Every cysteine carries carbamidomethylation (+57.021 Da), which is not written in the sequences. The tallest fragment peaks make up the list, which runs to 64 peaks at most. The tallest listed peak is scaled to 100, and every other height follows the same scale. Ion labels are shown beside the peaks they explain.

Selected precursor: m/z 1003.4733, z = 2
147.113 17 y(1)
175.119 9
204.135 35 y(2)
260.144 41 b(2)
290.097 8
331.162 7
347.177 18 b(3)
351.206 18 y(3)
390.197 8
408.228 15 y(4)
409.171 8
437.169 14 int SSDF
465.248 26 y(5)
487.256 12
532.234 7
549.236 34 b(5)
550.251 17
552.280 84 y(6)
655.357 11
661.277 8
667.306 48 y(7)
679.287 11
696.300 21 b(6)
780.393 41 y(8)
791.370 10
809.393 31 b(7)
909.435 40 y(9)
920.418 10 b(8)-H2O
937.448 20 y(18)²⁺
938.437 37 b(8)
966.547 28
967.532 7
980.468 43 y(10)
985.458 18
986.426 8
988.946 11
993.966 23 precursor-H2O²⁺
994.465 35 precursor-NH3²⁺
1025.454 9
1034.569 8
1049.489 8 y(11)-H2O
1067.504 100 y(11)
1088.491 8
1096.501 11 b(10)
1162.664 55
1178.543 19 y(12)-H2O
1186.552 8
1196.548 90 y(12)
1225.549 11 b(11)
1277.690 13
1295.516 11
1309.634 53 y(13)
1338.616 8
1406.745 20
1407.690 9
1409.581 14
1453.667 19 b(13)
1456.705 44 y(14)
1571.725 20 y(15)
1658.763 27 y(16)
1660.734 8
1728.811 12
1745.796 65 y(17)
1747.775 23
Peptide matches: {"MKSSDFLESAELDSGGFGK isolated at M+1": "very strong, 99%"}
Explained intensity: 74%
Measured neutral mass: 2004.932 Da (M+1 peak)
Order not shown by the fragments: none

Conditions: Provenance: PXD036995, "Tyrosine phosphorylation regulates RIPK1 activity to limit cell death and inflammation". The biological source of the sample is Homo sapiens. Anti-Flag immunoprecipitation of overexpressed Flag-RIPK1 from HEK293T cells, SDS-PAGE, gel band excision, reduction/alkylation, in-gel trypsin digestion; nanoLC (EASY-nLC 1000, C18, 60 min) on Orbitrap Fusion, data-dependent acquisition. Sample details: strain: HEK293T; material: cells; genotype: overexpression of Flag-tagged human RIPK1; treatment: anti-Flag pull-down of Flag-RIPK1; extract: anti-Flag immunoprecipitate, in-gel tryptic digest. Digestion of the proteins employed trypsin. Spectra were acquired by HCD fragmentation; the instrument was Orbitrap Fusion.